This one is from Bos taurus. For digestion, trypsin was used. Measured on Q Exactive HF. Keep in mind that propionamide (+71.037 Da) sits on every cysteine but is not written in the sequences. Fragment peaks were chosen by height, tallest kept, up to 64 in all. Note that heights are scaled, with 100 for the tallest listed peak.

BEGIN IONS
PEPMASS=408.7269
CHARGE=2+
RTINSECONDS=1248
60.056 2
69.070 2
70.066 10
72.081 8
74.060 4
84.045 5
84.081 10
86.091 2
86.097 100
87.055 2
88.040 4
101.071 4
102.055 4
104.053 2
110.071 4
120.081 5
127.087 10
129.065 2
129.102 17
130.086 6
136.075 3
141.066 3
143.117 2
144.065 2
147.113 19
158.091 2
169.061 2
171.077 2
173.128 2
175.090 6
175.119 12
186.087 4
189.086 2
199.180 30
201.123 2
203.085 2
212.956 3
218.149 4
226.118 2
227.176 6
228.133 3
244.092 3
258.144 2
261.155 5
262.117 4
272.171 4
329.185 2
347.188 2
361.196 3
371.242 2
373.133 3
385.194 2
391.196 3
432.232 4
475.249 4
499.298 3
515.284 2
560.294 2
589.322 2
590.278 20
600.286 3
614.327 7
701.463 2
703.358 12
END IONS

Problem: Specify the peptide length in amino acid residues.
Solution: Its length is 7 residues.

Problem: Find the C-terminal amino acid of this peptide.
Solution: K, lysine.

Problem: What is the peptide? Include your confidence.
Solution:
1. LLDQEAK (0.99)

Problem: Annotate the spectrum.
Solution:
84.045 imm(E-H2O)
84.081 imm(K-NH3)
86.097 imm(L/I)
88.040 imm(D)
101.071 imm(Q)
102.055 imm(E)
129.102 y1-H2O
130.086 y1-NH3
147.113 y1
199.180 a2
201.123 y2-NH3
218.149 y2
227.176 b2
244.092 internal DQ
329.185 y3-H2O
347.188 y3
373.133 internal DQE
475.249 y4
590.278 y5
703.358 y6